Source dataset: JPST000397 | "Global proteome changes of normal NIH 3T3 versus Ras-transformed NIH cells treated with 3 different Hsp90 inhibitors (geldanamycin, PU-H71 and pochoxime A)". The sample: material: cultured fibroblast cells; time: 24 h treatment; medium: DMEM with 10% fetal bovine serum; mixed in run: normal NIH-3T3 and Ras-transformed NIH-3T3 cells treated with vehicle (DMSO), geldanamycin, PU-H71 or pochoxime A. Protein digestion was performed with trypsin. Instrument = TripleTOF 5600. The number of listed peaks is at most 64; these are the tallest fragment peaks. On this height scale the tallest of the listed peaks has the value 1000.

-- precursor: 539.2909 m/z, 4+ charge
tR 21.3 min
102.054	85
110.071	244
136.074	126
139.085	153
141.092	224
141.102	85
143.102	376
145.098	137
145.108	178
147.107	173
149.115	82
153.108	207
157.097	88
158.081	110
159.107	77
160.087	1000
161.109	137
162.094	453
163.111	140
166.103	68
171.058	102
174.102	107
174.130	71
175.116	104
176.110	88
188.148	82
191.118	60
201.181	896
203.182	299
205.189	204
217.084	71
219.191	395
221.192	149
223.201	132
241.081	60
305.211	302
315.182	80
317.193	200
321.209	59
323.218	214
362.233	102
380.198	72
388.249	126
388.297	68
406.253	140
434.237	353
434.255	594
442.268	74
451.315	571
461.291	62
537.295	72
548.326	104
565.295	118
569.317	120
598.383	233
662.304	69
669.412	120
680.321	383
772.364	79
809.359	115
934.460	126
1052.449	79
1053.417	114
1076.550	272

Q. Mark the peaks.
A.
mz,ion
102.054,imm. E
305.211,cleaved tag
406.253,y5^3+
434.255,b1
451.315,y1
537.295,a2
565.295,b2
598.383,y2
662.304,b3-H2O
669.412,y3
680.321,b3
809.359,b4
1053.417,b6

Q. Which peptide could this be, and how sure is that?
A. (itraq8)-EMDEEDK(itraq8)AFK(itraq8)
Confidence: secure
Other contenders: none found

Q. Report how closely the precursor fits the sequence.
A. Referenced to the computed m/z of 539.2933, the error is -4.5 ppm.

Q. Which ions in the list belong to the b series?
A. b1, b2, b3, b4 and b6.

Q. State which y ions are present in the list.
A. y1, y2, y3 and y5.

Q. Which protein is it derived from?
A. Translation machinery-associated protein 7 (Tma7, Q8K003), residues 21 to 30.